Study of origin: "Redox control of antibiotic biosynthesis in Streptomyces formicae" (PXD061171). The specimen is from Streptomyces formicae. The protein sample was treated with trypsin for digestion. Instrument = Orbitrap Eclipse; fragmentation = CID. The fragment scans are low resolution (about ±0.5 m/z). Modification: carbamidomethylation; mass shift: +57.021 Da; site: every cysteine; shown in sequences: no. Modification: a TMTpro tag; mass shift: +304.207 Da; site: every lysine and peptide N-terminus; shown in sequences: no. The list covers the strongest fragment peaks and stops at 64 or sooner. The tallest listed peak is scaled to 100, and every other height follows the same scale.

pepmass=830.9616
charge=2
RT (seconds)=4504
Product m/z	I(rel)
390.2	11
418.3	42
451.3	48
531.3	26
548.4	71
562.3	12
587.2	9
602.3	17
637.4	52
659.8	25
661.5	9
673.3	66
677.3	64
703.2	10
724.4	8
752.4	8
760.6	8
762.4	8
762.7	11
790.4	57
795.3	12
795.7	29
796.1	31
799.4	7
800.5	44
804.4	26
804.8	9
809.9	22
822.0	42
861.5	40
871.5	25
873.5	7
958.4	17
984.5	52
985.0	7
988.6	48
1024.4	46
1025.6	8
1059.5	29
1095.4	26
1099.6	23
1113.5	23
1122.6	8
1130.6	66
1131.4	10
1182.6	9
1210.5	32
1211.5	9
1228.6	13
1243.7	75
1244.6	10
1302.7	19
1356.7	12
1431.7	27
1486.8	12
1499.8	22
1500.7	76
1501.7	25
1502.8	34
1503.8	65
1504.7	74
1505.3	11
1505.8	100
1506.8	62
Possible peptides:
* GAEDLAYWK | 99%
PTMs: only the fixed ones
Formula: C65[13C]14H119N13[15N]4O21
Monoisotopic mass: 1659.9118 Da
Precursor mass error: -1.9 ppm
Backbone bonds with an ion: 7 of 8
Taxon: Streptomyces formicae
Measured neutral mass: 1659.909 Da
Peak assignments: b4 at 677.3, b5 at 790.4, y5 at 984.5, y2 at 637.4, y1 at 451.3, b7 at 1024.4, y3 at 800.5, p-H2O(2+) at 822.0, b6 at 861.5, b8 at 1210.5, y4 at 871.5, y6 at 1099.6, y7 at 1228.6, b3 at 562.3, a8 at 1182.6, b8 13C at 1211.5, b7 13C at 1025.6, a5 at 762.4